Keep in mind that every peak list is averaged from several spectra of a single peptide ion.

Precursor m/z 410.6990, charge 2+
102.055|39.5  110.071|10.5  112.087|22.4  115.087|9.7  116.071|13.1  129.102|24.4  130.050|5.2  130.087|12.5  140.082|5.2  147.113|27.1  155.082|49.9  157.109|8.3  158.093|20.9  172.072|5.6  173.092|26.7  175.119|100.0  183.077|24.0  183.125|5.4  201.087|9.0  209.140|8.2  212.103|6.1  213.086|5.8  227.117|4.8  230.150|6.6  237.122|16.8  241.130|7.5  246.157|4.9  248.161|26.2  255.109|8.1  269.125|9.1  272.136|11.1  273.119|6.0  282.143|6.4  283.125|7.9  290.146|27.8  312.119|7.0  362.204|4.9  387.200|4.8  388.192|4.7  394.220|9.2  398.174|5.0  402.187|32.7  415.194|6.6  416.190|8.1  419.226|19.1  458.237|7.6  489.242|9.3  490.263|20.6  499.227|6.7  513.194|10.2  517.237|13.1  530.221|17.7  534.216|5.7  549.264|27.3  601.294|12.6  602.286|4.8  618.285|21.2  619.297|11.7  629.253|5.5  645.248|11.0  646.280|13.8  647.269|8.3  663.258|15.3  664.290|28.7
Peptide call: RDGSTER - confident
Molecular formula: C30H53N13O14 | Explained intensity: 43% | Species: Escherichia coli
Assigned peaks: imm(E) at 102.055 | imm(R-17) at 112.087 | y1-18 at 157.109 | y1-17 at 158.093 | y1 at 175.119 | b2-17 at 255.109 | b2 at 272.136 | y3-18 at 387.200 | a4 at 388.192 | p-17(2+) at 402.187 | b4 at 416.190 | a5 at 489.242 | b5-18 at 499.227 | b5 at 517.237 | y5 at 549.264 | a6 at 618.285 | a6+i at 619.297 | b6-17 at 629.253 | b6 at 646.280 | y6-17 at 647.269 | y6 at 664.290

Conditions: The sample was taken from Escherichia coli. Ion dissociation was performed by HCD.